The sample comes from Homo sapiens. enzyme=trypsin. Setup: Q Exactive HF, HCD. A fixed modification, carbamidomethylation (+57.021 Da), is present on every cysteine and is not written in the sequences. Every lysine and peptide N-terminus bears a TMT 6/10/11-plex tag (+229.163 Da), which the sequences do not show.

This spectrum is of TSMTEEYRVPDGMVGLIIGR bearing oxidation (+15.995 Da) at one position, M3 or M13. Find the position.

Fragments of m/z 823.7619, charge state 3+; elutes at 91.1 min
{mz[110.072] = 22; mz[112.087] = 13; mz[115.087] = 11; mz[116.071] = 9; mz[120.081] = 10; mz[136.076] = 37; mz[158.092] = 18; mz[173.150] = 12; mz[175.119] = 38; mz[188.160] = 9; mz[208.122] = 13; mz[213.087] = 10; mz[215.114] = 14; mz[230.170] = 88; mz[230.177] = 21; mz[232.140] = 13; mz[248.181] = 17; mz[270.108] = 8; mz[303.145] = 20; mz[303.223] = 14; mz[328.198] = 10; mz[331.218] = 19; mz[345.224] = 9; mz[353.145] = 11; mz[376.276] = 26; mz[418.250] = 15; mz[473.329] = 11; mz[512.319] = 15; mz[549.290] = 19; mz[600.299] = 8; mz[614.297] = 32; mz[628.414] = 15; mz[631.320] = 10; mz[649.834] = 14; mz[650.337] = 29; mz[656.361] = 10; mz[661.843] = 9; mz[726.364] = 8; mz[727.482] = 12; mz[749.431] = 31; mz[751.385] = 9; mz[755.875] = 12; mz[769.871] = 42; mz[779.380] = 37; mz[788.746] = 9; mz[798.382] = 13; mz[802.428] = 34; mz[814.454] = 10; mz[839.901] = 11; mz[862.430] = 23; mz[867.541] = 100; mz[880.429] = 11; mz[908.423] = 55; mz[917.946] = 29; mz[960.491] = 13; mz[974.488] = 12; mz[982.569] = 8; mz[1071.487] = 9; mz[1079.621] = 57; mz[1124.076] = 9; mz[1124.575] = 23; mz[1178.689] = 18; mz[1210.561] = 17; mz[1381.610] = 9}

Modification site M13, peptide TSMTEEYRVPDGM[+15.9949]VGLIIGR. What is seen for b11++ at 769.871, b5+ at 779.380 and b6+ at 908.423 fits M13 and does not fit M3.

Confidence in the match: 0.99
Annotated peaks: 175.119 = y1+, 232.140 = y2+, 345.224 = y3+, 628.414 = y6+, 727.482 = y7+, 331.218 = b1+, 418.250 = b2+, 549.290 = b3+, 650.337 = b4+, 779.380 = b5+, 908.423 = b6+, 1071.487 = b7+, 614.297 = b8++, 769.871 = b11++, 798.382 = b12++, 158.092 = y1-NH3+, 215.114 = y2-NH3+, 328.198 = y3-NH3+, 867.541 = y9-CH4SO+, 982.569 = y10-CH4SO+, 1079.621 = y11-CH4SO+, 1178.689 = y12-CH4SO+, 1210.561 = b8-NH3+, 303.223 = a1+, 751.385 = a5+, 880.429 = a6+, 802.428 = parent-CH4SO+++, 270.108 = internal-PDG, 112.087 = imm. R-NH3, 136.076 = imm. Y, 230.170 = tag ion